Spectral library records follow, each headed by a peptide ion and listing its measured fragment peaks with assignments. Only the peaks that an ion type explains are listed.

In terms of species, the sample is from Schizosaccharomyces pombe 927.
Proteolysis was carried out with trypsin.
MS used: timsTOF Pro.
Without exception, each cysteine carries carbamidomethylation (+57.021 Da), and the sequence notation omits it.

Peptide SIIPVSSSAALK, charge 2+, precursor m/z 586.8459
201.124 : 7 "b2"
314.206 : 1 "b3"
331.232 : 3 "y3"
402.273 : 4 "y4"
458.225 : 2 "int. PVSSS"
486.789 : 3 "y10^2+"
489.304 : 3 "y5"
576.336 : 6 "y6"
645.362 : 2 "y7-H2O"
663.368 : 40 "y7"
762.434 : 20 "y8"
841.482 : 9 "y9-H2O"
859.488 : 100 "y9"
954.564 : 2 "y10-H2O"
972.581 : 4 "y10"
Probability: 99%